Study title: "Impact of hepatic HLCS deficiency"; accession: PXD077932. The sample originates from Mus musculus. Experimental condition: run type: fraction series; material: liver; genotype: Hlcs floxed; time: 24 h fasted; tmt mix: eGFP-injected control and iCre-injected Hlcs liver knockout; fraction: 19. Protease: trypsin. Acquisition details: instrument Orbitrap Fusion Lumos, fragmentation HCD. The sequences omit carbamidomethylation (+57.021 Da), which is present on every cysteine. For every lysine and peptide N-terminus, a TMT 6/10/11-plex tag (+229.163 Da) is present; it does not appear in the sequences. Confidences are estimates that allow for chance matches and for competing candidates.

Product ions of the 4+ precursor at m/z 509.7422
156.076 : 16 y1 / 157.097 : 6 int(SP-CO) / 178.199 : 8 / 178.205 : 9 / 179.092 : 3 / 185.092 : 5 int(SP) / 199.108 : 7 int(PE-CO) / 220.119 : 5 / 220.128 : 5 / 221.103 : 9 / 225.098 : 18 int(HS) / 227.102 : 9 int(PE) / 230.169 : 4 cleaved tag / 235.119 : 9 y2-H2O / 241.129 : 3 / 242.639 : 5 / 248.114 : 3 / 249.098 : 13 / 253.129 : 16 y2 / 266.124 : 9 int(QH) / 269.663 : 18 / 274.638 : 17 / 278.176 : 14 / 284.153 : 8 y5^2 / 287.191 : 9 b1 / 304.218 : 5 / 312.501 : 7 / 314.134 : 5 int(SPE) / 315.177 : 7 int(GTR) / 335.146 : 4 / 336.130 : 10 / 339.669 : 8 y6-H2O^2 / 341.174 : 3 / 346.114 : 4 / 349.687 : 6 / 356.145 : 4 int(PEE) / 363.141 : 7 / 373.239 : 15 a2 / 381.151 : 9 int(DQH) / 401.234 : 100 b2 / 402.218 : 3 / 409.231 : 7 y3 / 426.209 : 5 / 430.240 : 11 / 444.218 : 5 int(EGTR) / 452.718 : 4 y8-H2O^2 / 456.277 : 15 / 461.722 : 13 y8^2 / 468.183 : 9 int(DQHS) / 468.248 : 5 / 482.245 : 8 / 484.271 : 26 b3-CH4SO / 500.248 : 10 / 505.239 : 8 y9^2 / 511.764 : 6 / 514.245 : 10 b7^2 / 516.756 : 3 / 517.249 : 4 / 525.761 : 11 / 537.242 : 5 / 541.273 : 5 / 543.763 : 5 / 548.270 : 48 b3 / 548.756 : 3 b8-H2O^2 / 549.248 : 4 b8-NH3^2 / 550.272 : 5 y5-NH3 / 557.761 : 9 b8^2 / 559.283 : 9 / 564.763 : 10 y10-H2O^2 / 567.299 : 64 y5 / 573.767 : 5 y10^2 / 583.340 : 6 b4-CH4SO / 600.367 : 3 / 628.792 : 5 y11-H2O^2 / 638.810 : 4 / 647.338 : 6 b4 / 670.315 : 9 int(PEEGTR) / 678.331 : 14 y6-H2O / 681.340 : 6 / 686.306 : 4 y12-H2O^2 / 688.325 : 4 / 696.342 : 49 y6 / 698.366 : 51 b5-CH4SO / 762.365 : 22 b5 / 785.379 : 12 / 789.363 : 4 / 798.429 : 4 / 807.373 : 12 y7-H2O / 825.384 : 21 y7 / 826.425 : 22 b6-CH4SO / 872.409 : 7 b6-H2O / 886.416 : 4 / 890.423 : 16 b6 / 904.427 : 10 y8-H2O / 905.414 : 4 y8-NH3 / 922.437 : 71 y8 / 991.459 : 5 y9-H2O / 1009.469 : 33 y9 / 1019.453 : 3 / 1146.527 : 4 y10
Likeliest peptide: GNM(ox)VDQHSPEEGTRPH 0.99
Chemical formula: C80[13C]4H131N26[15N]O30S
Mass error: +0.8 ppm
Protein match: Selenocysteine lyase (Scly, Q9JLI6)
Residues: 110-125
Protein's organism: Mus musculus
Measured neutral mass: 2034.940 Da
Termini: one end was not made by the enzyme
Stretches of unproven order: G12-T13